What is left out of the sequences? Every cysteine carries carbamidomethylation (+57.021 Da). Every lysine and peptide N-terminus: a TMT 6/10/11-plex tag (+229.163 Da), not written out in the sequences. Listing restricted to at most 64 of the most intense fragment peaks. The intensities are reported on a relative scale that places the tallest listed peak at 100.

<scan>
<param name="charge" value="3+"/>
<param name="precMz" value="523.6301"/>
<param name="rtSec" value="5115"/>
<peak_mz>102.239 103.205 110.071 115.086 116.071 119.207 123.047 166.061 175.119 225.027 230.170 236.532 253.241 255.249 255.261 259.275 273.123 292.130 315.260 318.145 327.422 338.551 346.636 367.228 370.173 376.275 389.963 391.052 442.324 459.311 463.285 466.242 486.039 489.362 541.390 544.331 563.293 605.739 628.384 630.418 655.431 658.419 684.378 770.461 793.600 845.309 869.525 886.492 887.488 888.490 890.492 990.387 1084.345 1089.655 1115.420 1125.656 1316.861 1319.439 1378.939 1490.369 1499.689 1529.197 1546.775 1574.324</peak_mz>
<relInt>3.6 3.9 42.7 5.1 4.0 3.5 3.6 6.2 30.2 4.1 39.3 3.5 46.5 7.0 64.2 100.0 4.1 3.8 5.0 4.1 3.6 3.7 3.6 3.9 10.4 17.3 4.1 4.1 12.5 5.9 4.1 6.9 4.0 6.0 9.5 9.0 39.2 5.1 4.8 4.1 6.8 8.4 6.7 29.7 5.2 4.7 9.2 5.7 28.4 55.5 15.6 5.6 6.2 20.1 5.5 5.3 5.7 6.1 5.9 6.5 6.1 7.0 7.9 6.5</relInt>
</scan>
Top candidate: LVVNDVHPGYAR, 99%
PTMs: only the fixed ones
Monoisotopic mass: 1567.8674 Da
Error: +0.7 ppm
Intensity explained: 29%
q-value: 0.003
Neutral mass: 1567.868 Da
Residues whose order the peaks leave open: L1-V2, G9-A11
Matched peaks:
immonium H	110.071
y1	175.119
whole tag	230.170
internal GYA	292.130
a1	315.260
internal PGY	318.145
b2	442.324
y4	466.242
b3	541.390
y5	563.293
b4	655.431
b5	770.461
b6	869.525

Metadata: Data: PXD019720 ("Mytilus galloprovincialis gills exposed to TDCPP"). organism=Mytilus galloprovincialis. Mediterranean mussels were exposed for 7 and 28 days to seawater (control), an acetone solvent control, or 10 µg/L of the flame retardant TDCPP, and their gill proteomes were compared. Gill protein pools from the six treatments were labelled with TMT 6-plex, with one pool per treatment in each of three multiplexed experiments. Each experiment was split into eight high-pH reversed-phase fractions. Conditions of this sample: run type: fraction series; material: gills; mixed conditions: control, solvent control (acetone) and TDCPP 10 µg/L at 7 and 28 days; extract: high pH reversed-phase peptide fraction; fraction: fraction 4. Protein cleavage by trypsin. MS instrument: LTQ Orbitrap Elite.